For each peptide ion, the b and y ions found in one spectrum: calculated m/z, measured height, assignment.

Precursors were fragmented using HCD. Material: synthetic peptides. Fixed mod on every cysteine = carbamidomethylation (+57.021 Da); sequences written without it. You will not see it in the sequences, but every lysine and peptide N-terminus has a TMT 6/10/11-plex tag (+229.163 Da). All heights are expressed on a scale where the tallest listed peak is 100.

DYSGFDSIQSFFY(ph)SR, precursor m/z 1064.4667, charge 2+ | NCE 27
175.119  13 (y1) / 262.151  12 (y2) / 345.197  49 (b1) / 505.181  16 (y3) / 508.260  22 (b2) / 595.292  18 (b3) / 652.249  11 (y4) / 799.382  12 (b5) / 886.349  30 (y6) / 914.409  100 (b6)
1001.441  12 (b7) / 1014.408  7 (y7) / 1114.525  21 (b8) / 1127.492  5 (y8) / 1214.524  73 (y9) / 1242.584  23 (b9) / 1476.620  9 (y11) / 1620.673  10 (y13) / 1623.753  7 (b12) / 1783.736  12 (y14)
1953.815  3 (b14)

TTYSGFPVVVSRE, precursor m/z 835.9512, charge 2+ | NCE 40
148.060  2 (y1) / 304.162  8 (y2) / 331.218  41 (b1) / 391.194  13 (y3) / 432.266  31 (b2) / 490.262  9 (y4) / 589.330  10 (y5) / 595.329  19 (b3) / 682.361  20 (b4) / 688.399  2 (y6)
739.382  79 (b5) / 762.425  4 (b12++) / 785.452  26 (y7) / 886.451  100 (b6) / 932.520  6 (y8) / 983.504  7 (b7) / 989.541  13 (y9) / 1076.573  16 (y10) / 1082.572  20 (b8) / 1181.640  6 (b9)
1239.637  13 (y11) / 1280.709  1 (b10) / 1340.684  16 (y12) / 1367.741  3 (b11)

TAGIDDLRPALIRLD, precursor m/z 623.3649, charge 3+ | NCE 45
134.045  4 (y1) / 247.129  8 (y2) / 331.218  34 (b1) / 399.248  9 (y7++) / 402.255  24 (b2) / 403.230  7 (y3) / 459.276  62 (b3) / 477.298  8 (y8++) / 516.314  12 (y4) / 533.840  84 (y9++)
536.303  7 (b8++) / 572.361  22 (b4) / 591.354  9 (y10++) / 620.348  17 (b10++) / 629.398  15 (y5) / 676.890  12 (b11++) / 687.387  38 (b5) / 700.435  22 (y6) / 733.432  6 (b12++) / 769.438  2 (y14++)
797.488  100 (y7) / 802.414  83 (b6) / 915.498  3 (b7)

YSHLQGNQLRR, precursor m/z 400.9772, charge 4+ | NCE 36
175.119  60 (y1) / 222.656  1 (y3++) / 309.166  27 (b3++) / 331.220  6 (y2) / 343.706  5 (y5++) / 365.708  4 (b4++) / 372.217  35 (y6++) / 374.548  6 (y9+++) / 393.234  44 (b1) / 403.558  2 (y10+++)
429.737  7 (b5++) / 436.246  65 (y7++) / 458.248  6 (b6++) / 476.263  5 (b10+++) / 480.266  100 (b2) / 492.789  58 (y8++) / 515.269  5 (b7++) / 561.318  5 (y9++) / 579.299  1 (b8++) / 604.834  6 (y10++)
617.324  36 (b3) / 730.409  4 (b4) / 743.427  3 (y6)

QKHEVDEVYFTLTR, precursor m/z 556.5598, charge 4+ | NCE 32
120.081  18 (Imm-F) / 175.119  8 (y1) / 245.653  1 (y4++) / 276.167  6 (y2) / 284.853  2 (b3+++) / 319.187  3 (y5++) / 327.868  11 (b4+++) / 358.247  2 (b2++) / 360.890  5 (b5+++) / 389.251  12 (y3)
399.233  32 (b6+++) / 400.719  2 (y6++) / 426.776  10 (b3++) / 442.247  45 (b7+++) / 475.270  12 (b8+++) / 490.298  46 (y4) / 491.298  26 (b4++) / 540.832  10 (b5++) / 598.345  33 (b6++) / 637.367  56 (y5)
662.867  100 (b7++) / 712.401  69 (b8++) / 793.933  21 (b9++) / 800.430  44 (y6) / 852.546  1 (b3) / 867.467  2 (b10++) / 899.499  4 (y7) / 1028.541  2 (y8) / 1143.568  3 (y9)